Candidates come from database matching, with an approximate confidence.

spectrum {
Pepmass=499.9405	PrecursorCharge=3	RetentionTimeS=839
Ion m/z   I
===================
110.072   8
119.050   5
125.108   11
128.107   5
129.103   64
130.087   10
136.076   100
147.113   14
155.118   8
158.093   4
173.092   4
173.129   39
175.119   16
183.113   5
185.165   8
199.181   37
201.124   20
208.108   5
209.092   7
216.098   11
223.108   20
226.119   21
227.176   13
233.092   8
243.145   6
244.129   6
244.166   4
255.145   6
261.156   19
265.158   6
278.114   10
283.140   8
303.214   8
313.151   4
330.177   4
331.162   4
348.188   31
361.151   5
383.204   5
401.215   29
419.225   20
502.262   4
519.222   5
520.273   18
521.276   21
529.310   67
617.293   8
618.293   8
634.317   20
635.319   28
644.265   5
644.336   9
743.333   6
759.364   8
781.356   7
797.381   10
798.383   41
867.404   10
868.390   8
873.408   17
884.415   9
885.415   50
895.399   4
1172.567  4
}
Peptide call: ILVGNKNDDPERK
Confidence: firm
Mods: none; Formula: C63H108N20O22; Calculated mass: 1496.7947 Da; Mass error: +3.3 ppm; Matched intensity: 29%; Cleavages seen: 8 of 12; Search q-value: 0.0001; From protein: Ras-related protein Rab-35 (Rab35, Q6PHN9); Species: Mus musculus; Neutral mass: 1496.800 Da; Order not fixed by the main ion series: G4-K6, P10-E11
Ion assignments:
* 129.103 = y1-H2O
* 130.087 = y1-NH3
* 147.113 = y1
* 199.181 = a2
* 227.176 = b2
* 265.158 = y4^2
* 303.214 = y2
* 383.204 = PER internal
* 419.225 = b8-NH3^2
* 529.310 = y4
* 644.336 = y5
* 759.364 = y6
* 873.408 = y7
* 1172.567 = y10
Apparently also in the isolation window: LSYNTASNK [z=2] - b2 201.124, y2 261.156, y3 348.188, y5 520.273, y6 634.317, y7 797.381, y8 884.415

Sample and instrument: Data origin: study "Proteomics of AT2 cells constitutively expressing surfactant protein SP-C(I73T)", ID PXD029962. Material from Mus musculus was analysed. The proteins were cleaved with trypsin. MS/MS on Q Exactive HF, fragmentation by HCD.